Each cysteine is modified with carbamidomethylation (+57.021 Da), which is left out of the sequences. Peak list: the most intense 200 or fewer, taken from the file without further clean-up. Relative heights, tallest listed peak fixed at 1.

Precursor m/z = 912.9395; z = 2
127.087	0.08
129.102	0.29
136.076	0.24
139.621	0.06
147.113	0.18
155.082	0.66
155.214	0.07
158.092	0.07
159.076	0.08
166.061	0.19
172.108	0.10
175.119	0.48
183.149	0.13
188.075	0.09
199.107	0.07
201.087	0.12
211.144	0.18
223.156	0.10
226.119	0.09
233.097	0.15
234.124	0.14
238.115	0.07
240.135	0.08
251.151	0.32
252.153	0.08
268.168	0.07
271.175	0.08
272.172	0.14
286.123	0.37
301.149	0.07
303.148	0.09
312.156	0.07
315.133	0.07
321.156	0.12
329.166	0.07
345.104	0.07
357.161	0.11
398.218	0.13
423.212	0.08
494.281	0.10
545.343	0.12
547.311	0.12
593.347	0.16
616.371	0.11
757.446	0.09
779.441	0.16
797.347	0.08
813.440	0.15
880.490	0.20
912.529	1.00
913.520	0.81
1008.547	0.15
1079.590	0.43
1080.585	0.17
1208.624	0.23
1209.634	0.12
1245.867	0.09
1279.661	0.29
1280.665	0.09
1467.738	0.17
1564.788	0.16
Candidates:
1) MEPGMAEAQTYASAVLR (near certain)
Modifications: none
Mass error: +5.4 ppm
Matched intensity: 37%
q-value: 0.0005
From protein: Uncharacterized protein (CHLRE_16g680342v5, A0A2K3CVY4)
Position in protein: 455-471
Protein's organism: Chlamydomonas reinhardtii
Observed mass: 1823.864 Da
Peaks accounted for: imm(Y) at 136.076 | y1-NH3 at 158.092 | y1 at 175.119 | a2 at 233.097 | y2-NH3 at 271.175 | PGM internal at 286.123 | AQT internal at 301.149 | PGMA internal at 357.161 | y5 at 545.343 | y6 at 616.371 | y7 at 779.441 | y8 at 880.490 | y9 at 1008.547 | y10 at 1079.590 | y10 iso1 at 1080.585 | y11 at 1208.624 | y11 iso1 at 1209.634 | y12 at 1279.661 | y12 iso1 at 1280.665 | y14 at 1467.738 | y15 at 1564.788

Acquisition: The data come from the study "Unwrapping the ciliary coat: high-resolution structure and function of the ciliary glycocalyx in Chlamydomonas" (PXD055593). Sample source (organism): Chlamydomonas reinhardtii. The sample: strain: M32; genotype: wild type; material: isolated cilia. Enzyme: trypsin. Fragmentation by HCD; spectra measured on Q Exactive HF.